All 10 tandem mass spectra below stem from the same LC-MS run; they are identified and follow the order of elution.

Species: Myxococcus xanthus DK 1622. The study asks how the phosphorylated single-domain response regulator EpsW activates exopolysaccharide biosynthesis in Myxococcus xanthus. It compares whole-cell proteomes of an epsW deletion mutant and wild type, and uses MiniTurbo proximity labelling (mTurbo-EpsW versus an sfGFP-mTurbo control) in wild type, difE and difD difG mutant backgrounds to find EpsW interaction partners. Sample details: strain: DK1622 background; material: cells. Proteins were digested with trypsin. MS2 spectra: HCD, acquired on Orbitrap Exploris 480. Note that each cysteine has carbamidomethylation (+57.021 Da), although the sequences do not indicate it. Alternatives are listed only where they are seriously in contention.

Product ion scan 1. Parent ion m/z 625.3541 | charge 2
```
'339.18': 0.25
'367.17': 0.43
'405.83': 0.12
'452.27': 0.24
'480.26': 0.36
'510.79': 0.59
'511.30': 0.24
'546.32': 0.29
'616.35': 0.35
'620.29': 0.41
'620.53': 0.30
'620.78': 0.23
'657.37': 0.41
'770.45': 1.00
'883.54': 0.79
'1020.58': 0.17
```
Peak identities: y6 = 657.37; y7 = 770.45; y8 = 883.54; y9 = 1020.58; y9 2+ = 510.79; y10 2+ = 546.32; b4 = 367.17; b5 = 480.26; a4 = 339.18; a5 = 452.27; precursor-H2O 2+ = 616.35
Proposed sequence: GTAHILAEKGPR, strong
Share of listed intensity explained: 79% | From protein: Pyruvate carboxylase (pyc, Q1D5L2) | Residues: 516-527 | Neutral mass: 1248.694 Da

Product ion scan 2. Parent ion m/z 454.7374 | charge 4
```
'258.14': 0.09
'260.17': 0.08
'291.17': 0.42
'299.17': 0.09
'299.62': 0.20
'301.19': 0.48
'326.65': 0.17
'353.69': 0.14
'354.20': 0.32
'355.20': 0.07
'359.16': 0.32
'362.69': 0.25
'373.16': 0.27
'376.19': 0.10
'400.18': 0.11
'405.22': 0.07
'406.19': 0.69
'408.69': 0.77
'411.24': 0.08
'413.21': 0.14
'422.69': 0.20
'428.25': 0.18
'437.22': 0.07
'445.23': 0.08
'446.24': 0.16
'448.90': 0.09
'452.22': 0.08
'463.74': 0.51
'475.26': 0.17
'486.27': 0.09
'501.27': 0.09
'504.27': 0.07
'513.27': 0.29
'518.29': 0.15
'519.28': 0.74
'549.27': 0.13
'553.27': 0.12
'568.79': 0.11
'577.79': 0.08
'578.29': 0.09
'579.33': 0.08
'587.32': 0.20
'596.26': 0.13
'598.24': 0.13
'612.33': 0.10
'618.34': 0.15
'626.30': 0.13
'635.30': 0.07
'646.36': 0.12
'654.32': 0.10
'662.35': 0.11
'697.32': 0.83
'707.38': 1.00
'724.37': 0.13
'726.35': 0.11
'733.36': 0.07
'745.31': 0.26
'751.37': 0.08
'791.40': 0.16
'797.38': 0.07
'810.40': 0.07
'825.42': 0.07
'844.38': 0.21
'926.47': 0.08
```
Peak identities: y3 = 301.19; y5 = 486.27; y6 = 587.32; y7 = 724.37; y7 2+ = 362.69; y8 = 825.42; y8 2+ = 413.21; y9 = 926.47; y9 2+ = 463.74; y10 2+ = 513.27; y11 2+ = 577.79; y12 2+ = 635.30; b6 = 662.35; b7 = 791.40; y4-H2O = 411.24; y7-H2O 2+ = 353.69; y10-H2O 2+ = 504.27; y11-H2O 2+ = 568.79; y12-H2O 2+ = 626.30; b8-NH3 2+ = 437.22; y11 2+ M+1 = 578.29
Proposed sequence: IKAAYDEVTTHTGQPGK, very strong
Share of listed intensity explained: 26% | From protein: Phosphatidylserine decarboxylase proenzyme (psd, Q1D614) | Residues: 208-224 | Neutral mass: 1814.920 Da
Probable second peptide in the scan: KAEVPSPTTYNR/3 at m/z 454.91, with b4 = 428.25; y3 = 452.22; y4 = 553.27; b6 = 612.33; y5 = 654.32; y6 = 751.37

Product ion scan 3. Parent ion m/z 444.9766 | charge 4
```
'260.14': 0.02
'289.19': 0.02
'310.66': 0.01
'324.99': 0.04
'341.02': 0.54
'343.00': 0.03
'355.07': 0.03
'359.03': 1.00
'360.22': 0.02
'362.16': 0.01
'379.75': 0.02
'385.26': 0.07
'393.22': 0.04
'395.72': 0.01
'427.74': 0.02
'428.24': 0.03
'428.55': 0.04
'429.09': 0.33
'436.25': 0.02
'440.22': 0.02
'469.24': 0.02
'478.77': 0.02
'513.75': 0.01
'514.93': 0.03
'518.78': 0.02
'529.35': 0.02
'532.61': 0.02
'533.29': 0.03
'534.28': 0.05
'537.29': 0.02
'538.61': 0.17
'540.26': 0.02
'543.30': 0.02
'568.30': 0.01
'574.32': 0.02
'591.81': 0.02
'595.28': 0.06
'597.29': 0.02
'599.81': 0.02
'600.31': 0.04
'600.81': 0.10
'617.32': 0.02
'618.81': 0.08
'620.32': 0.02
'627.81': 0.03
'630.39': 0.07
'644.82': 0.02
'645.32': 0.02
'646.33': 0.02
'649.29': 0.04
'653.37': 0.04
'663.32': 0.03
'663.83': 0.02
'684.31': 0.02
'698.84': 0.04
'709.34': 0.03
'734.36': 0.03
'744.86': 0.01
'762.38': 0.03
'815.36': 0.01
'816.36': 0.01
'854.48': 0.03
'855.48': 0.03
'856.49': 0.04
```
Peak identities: y3 = 289.19; y4 = 360.22; y12 2+ = 645.32; y14 3+ = 514.93; y15 3+ = 538.61; b10 2+ = 595.28; b11 2+ = 644.82; b12 2+ = 709.34; b13 2+ = 744.86
Proposed sequence: YARPDATREEVEAAAK, strong
Share of listed intensity explained: 10% | From protein: ABC transporter, permease/ATP-binding protein (MXAN_4716, Q1D395) | Residues: 445-460 | Neutral mass: 1775.877 Da
Probable second peptide in the scan: AEHGPSASGM(ox)AFR/3 at m/z 445.20, with y3 = 393.22; y4 = 540.26; y5 = 597.29; y6 = 684.31

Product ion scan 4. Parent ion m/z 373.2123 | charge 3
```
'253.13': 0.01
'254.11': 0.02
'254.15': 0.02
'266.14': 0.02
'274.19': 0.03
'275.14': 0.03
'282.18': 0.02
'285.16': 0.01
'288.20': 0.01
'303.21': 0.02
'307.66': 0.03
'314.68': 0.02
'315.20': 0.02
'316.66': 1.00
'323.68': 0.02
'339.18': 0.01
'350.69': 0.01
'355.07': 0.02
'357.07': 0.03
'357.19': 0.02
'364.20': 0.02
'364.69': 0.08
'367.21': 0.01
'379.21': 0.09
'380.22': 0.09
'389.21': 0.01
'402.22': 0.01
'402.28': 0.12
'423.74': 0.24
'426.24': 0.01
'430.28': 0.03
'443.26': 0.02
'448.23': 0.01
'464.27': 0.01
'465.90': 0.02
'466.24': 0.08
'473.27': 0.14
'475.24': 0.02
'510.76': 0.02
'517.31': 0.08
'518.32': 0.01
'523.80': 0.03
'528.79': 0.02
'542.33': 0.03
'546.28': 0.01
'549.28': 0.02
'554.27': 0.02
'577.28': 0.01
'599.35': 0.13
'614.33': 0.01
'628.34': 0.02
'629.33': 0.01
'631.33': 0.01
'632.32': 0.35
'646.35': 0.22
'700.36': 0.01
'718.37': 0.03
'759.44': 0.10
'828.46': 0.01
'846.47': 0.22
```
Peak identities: y2 = 303.21; y3 = 402.28; y4 = 517.31; y5 = 646.35; y5 2+ = 323.68; y6 = 759.44; y6 2+ = 380.22; y7 = 846.47; y7 2+ = 423.74; y8 2+ = 473.27; y9 2+ = 523.80; y5-H2O = 628.34; y5-NH3 = 629.33; y5-H2O 2+ = 314.68; y7-H2O = 828.46; y8-H2O 2+ = 464.27; b3-H2O = 254.15; precursor-H2O 3+ = 367.21
Proposed sequence: ATVSLEDVRK, very strong
Share of listed intensity explained: 37% | From protein: Sugar ABC transporter, ATP-binding protein (MXAN_7225, Q1CW85) | Residues: 2-11 | Neutral mass: 1116.615 Da

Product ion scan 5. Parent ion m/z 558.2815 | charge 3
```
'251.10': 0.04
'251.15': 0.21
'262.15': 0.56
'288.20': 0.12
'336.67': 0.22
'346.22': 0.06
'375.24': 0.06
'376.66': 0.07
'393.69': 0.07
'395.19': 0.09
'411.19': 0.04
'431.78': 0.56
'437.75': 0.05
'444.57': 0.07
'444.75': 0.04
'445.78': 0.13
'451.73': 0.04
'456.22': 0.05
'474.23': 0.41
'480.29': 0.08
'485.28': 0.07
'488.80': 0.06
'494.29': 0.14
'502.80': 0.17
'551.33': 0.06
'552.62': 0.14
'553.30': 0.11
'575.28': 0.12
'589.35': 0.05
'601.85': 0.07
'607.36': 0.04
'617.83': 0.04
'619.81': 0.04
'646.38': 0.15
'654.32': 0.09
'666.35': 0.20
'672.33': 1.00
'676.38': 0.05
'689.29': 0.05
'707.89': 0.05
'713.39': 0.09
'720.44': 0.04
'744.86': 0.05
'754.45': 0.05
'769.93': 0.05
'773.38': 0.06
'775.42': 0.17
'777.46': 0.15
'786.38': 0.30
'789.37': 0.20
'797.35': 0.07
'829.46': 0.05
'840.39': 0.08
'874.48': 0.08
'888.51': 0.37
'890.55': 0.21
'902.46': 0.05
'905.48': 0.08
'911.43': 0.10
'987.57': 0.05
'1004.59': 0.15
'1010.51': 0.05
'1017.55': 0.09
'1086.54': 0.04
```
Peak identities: y2 = 288.20; y7 = 840.39; y8 = 911.43; y8 2+ = 456.22; y9 = 1010.51; y11 2+ = 619.81; y13 2+ = 744.86; precursor-NH3 3+ = 552.62
Proposed sequence: ALSYEVVAGQHDDLR, strong
Share of listed intensity explained: 8% | From protein: Chaperone protein DnaK (MXAN_3016, Q1D7Z8) | Residues: 91-105 | Neutral mass: 1671.823 Da

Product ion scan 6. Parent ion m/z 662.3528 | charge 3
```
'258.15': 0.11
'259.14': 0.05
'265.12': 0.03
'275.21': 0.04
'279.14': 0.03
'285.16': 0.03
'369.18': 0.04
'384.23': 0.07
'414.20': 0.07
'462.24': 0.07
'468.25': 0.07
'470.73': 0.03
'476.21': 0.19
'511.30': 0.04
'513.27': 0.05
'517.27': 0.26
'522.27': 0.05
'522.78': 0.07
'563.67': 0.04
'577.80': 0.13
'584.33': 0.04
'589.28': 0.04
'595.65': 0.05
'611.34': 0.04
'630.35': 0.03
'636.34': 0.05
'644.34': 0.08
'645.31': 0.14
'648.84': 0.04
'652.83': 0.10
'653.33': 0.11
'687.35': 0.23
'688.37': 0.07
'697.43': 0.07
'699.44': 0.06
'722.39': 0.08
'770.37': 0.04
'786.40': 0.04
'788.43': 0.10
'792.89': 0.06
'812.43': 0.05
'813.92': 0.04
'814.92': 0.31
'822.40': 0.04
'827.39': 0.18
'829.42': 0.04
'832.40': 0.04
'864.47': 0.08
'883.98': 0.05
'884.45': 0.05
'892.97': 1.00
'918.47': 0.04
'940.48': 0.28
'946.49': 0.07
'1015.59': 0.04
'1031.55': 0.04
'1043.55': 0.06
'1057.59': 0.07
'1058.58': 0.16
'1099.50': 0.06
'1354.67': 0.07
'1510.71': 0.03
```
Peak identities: y2 = 275.21; y9 = 1015.59; y12 2+ = 722.39; y13 2+ = 786.40; y14 2+ = 814.92; y15 2+ = 864.47; y16 2+ = 892.97; y16 3+ = 595.65; b3 = 258.15; y16-H2O 2+ = 883.98; y16-NH3 2+ = 884.45; b7-H2O = 687.35; DQGL internal = 414.20
Proposed sequence: SIGVGQYQHDVDQGLLKK, strong
Share of listed intensity explained: 37% | From protein: S1 RNA binding domain protein (MXAN_1391, Q1DCH5) | Residues: 457-474 | Neutral mass: 1984.037 Da
Probable second peptide in the scan: PTIRDDEIPSATGIPSSAR/3 at m/z 661.68, with y5 = 517.27; y6 = 630.35; y8 = 788.43; b7 = 827.39; b8 = 940.48; y10 = 946.49; y11 = 1043.55

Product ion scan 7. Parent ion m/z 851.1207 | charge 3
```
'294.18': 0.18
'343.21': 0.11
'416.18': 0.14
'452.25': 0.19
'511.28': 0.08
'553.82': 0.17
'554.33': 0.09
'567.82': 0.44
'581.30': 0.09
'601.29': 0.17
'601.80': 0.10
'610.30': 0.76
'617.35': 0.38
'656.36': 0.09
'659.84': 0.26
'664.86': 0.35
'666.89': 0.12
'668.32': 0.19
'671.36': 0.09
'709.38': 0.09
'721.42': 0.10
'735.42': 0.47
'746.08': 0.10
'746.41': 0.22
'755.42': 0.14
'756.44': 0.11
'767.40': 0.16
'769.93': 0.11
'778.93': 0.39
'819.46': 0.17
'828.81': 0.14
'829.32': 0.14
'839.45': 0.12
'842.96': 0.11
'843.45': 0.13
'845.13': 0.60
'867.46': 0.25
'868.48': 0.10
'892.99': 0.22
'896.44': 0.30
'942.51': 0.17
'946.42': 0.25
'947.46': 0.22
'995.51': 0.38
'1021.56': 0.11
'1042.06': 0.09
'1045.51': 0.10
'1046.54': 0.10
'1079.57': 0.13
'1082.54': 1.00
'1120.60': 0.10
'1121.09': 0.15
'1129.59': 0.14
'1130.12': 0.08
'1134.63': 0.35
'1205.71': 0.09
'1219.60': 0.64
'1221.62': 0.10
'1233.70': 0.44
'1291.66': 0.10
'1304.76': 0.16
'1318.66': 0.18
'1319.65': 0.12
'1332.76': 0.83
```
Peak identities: y2 = 294.18; y4 = 452.25; y5 = 581.30; y6 = 668.32; y7 = 767.40; y8 = 896.44; y9 = 995.51; y10 = 1082.54; y11 = 1219.60; y11 2+ = 610.30; y12 = 1318.66; y12 2+ = 659.84; y13 2+ = 709.38; y16 2+ = 842.96; b8 = 867.46; b10 2+ = 511.28; b11 = 1134.63; b11 2+ = 567.82; b12 = 1233.70; b12 2+ = 617.35; b13 = 1332.76; b13 2+ = 666.89; b14 2+ = 735.42; b15 2+ = 778.93; b17 2+ = 892.99; b18 2+ = 942.51; b22 2+ = 1129.59; y11-H2O 2+ = 601.29; b15-H2O 2+ = 769.93; b16-H2O 2+ = 819.46; b22-H2O 2+ = 1120.60; b22-NH3 2+ = 1121.09; a12 = 1205.71; precursor-H2O 3+ = 845.13; TDAQ internal = 416.18
Proposed sequence: VTDAQRPVPGLVVHSVEVSEGTFK, very strong
Share of listed intensity explained: 73% | From protein: Alanine--tRNA ligase (alaS, Q1D084) | Residues: 540-563 | Neutral mass: 2550.340 Da

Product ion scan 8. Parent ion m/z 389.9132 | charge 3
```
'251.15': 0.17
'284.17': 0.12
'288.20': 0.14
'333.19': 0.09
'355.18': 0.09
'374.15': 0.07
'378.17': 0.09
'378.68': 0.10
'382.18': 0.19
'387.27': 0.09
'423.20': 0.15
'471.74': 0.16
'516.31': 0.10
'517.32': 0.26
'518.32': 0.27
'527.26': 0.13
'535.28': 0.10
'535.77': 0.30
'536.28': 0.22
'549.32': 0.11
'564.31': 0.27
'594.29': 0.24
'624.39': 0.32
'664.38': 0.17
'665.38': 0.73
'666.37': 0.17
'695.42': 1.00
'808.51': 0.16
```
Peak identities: y2 = 284.17; y6 = 624.39; y7 = 695.42; y8 = 808.51
Proposed sequence: FVIIAGGILHK, strong
Share of listed intensity explained: 27% | From protein: Monooxygenase, flavin-binding family (MXAN_2872, Q1D8E0) | Residues: 191-201 | Neutral mass: 1166.718 Da

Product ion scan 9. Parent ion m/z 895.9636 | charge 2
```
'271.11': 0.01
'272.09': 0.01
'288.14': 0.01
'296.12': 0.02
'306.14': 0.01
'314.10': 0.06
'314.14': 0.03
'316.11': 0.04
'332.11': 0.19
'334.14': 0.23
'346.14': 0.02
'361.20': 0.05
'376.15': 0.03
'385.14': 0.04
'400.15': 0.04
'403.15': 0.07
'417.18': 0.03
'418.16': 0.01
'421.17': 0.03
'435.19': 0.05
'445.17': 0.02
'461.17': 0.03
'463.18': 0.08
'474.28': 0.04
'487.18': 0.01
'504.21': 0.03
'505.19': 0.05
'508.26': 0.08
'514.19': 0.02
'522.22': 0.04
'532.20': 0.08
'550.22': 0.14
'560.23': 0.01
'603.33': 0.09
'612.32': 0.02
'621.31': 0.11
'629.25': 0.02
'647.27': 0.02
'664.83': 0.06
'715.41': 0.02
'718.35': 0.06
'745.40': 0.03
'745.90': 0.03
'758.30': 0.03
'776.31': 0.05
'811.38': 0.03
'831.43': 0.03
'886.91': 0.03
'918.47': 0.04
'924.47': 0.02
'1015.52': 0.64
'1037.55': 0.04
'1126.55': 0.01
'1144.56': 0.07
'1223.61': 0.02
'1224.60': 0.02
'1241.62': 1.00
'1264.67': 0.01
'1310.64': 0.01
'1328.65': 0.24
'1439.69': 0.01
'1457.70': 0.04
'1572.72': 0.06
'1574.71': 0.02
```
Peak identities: y7 = 811.38; y8 = 924.47; y9 = 1037.55; y11 = 1264.67; y13 2+ = 745.40; y13 2+ M+1 = 745.90
Proposed sequence: DVSPQNILISYEGEVK, strong
Share of listed intensity explained: 4% | From protein: Serine/threonine protein kinase (MXAN_4700, Q1D3A7) | Residues: 148-163 | Neutral mass: 1789.913 Da
Probable second peptide in the scan: FADESPEPSLDELWR/2 at m/z 895.91, with b3 = 334.14; y2 = 361.20; b4 = 463.18; y3 = 474.28; b5 = 550.22; y4 = 603.33; b6 = 647.27; y5 = 718.35; b7 = 776.31; y6 = 831.43; y7 = 918.47; y8 = 1015.52; y9 = 1144.56; y10 = 1241.62; y11 = 1328.65; y12 = 1457.70; y13 = 1572.72

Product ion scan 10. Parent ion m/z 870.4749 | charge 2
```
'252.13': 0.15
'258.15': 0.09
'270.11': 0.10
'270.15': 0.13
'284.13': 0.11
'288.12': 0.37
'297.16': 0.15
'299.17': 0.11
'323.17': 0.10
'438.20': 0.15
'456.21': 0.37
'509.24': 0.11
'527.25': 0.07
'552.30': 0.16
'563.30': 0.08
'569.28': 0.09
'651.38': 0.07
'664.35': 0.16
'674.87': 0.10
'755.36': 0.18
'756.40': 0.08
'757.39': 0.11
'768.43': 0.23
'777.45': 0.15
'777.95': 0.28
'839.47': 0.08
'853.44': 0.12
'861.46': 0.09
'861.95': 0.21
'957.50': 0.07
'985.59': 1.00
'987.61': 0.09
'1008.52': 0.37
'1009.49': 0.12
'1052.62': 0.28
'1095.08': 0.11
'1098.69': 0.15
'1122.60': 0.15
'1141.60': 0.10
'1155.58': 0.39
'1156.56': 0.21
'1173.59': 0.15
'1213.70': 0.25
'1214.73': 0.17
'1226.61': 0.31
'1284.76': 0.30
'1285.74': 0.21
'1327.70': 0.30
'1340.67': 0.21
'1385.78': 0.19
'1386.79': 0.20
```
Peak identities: y5 = 563.30; y9 = 985.59; y10 = 1098.69; y11 = 1213.70; y12 = 1284.76; y13 = 1385.78; y15 2+ = 777.45; b3 = 284.13; b5 = 456.21; b6 = 527.25; b8 = 755.36; y2-H2O = 258.15; y15-H2O 2+ = 768.43; b5-H2O = 438.20; b6-H2O = 509.24; precursor-H2O 2+ = 861.46; precursor-NH3 2+ = 861.95; PAT-H2O internal = 252.13; TAD-H2O internal = 270.11; PAT internal = 270.15; TAD internal = 288.12; y15 2+ M+1 = 777.95; y13 M+1 = 1386.79
Proposed sequence: ADPATADIPVIIISSEK, very strong
Share of listed intensity explained: 52% | From protein: Response regulator/chemotaxis protein CheW (MXAN_6032, Q1CZK6) | Residues: 70-86 | Neutral mass: 1738.935 Da